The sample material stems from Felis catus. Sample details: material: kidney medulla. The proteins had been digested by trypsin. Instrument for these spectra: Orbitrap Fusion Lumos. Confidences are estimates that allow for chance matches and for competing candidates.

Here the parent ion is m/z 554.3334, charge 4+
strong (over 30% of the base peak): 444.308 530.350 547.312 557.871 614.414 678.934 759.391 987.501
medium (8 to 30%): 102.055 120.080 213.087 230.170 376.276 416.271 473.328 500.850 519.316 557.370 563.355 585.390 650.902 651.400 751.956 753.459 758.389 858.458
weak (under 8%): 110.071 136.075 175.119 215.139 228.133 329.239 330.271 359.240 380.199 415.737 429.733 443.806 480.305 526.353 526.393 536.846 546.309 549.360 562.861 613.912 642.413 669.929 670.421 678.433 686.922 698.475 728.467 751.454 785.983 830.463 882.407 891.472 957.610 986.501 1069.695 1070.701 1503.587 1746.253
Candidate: (+229.16)-VSMPDVELNLK(+229.16)GPK(+229.16), probability 99%
Mods: a TMT 6/10/11-plex tag on the N-terminus, a TMT 6/10/11-plex tag on K11 and a TMT 6/10/11-plex tag on K14; Elemental formula: C91[13C]12H175N20[15N]3O27S; Monoisotopic mass: 2213.3062 Da; Bonds covered: 13 of 13; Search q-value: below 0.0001; Residues whose order the peaks leave open: none
Annotated peaks:
ion	m/z
y1	376.276
y2	473.328
y3	530.350
y4++	444.308
y5++	500.850
y6++	557.871
y7++	614.414
y8++	678.934
y9++	728.467
y10++	785.983
b1	329.239
b2	416.271
b3	547.312
b5	759.391
b6	858.458
b7	987.501
y6-NH3++	549.360
y8-H2O++	669.929
y8-NH3++	670.421
a3	519.316
a6	830.463
PD internal	213.087
LN internal	228.133
NLK(+229.16) internal	585.390
NLK(+229.16)G internal	642.413
LNLK(+229.16) internal	698.475
imm E	102.055
whole tag	230.170